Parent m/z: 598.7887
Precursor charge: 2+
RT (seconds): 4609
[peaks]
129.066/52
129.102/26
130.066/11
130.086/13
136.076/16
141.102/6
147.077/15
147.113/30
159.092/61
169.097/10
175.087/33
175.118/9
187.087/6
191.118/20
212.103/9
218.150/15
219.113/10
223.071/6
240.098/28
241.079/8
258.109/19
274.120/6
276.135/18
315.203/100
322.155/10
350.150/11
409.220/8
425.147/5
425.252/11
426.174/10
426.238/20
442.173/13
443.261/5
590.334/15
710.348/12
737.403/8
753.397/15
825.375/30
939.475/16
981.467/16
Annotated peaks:
y1 147.113
y2 218.150
y3 315.203
y4 443.261
y5 590.334
y6 737.403
y7 939.475
b2 258.109
y1-H2O 129.102
y1-NH3 130.086
y4-H2O 425.252
y4-NH3 426.238
b2-H2O 240.098
b3-H2O 442.173
PA-CO internal 141.102
PA internal 169.097
FQ internal 276.135
W(+15.99)F-CO internal 322.155
W(+15.99)F internal 350.150
imm W 159.092
Suggested sequence: EQW(+15.99)FFQPAK - 75%
Neutral mass: 1195.563 Da

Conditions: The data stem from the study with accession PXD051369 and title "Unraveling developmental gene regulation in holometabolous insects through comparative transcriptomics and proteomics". The specimen is from Bombyx mori. The sample was digested using trypsin. These are HCD spectra acquired on Orbitrap Exploris 480.